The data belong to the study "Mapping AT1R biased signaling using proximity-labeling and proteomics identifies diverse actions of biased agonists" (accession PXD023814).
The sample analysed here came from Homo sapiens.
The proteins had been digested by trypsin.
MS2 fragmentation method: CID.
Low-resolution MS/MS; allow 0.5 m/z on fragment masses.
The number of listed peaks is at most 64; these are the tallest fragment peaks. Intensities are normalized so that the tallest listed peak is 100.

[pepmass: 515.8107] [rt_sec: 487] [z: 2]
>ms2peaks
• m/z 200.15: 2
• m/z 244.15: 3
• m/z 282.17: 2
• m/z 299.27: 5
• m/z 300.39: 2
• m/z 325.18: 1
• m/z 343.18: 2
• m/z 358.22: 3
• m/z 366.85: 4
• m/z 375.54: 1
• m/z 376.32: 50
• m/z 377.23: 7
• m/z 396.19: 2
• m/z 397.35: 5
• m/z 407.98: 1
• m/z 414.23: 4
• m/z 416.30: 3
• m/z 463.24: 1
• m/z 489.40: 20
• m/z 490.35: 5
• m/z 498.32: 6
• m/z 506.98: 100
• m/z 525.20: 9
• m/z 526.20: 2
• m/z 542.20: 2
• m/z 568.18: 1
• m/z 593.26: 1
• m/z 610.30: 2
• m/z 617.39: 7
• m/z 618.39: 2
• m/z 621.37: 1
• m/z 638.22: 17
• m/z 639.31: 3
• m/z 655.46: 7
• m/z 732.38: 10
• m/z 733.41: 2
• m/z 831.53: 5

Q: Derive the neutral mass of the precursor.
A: Neutral mass: 1029.607 Da; formula: (m/z − 1.00728) × 2.

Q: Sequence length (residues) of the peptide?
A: It contains 7 residues.

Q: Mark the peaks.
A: y1 +K[TMT6plex] (376.32) | y2 +I (489.40) | y3 +Q (617.39) | y4 +D (732.38) | y4++ (366.85) | y5 +V (831.53) | y5++ (416.30) | b2 +QA (200.15) | b3 +V (299.27) | b4 +D (414.23) | b5 +Q (542.20) | b6 +I (655.46) | b3-NH3 (282.17) | b4-H2O (396.19) | b4-NH3 (397.35) | b5-NH3 (525.20) | b6-NH3 (638.22) | precursor-H2O++ (506.98) | y1 isotope (377.23) | y2 isotope (490.35) | b5-NH3 isotope (526.20) | y3 isotope (618.39) | b6-NH3 isotope (639.31) | y4 isotope (733.41)

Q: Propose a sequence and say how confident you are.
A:
* QAVDQIK[TMT6plex] [confident, 98%]

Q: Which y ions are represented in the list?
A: y1, y2, y3, y4 and y5.

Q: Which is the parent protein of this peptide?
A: Ezrin (EZR, P15311), residues 406 to 412.